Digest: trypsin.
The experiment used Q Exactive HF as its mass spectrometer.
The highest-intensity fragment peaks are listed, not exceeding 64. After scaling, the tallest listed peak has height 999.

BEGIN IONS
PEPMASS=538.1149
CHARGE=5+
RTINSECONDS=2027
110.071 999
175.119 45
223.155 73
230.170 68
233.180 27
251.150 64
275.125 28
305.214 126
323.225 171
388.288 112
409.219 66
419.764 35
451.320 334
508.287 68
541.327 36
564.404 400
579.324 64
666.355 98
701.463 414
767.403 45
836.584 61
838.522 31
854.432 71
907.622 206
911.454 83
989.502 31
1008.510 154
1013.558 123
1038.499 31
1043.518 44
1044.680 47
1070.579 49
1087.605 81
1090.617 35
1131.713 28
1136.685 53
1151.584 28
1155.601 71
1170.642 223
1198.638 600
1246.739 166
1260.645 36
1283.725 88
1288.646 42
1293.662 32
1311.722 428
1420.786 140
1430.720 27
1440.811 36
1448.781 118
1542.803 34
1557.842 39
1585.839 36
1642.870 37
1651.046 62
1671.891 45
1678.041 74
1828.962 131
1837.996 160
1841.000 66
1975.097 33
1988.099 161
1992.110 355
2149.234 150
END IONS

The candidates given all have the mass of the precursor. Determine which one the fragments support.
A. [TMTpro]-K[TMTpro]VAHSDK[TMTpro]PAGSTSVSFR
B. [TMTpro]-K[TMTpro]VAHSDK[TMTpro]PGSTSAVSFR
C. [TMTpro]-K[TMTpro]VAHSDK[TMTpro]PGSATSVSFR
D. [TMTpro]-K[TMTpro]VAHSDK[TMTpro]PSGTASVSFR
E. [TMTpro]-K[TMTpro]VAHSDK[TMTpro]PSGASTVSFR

It is B, [TMTpro]-K[TMTpro]VAHSDK[TMTpro]PGSTSAVSFR. Matched b and y ion counts: 12 for A, 16 for B, 14 for C, 14 for D and 13 for E.

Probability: 99%
Peak annotations: 110.07 immonium H, 175.12 y1, 305.21 whole tag, 409.22 y3, 508.29 y4, 579.32 y5, 666.36 y6, 767.40 y7, 836.58 b2, 854.43 y8, 907.62 b3, 911.45 y9, 1008.51 y10, 1044.68 b4, 1131.71 b5, 1246.74 b6, 1440.81 y11, 1642.87 y13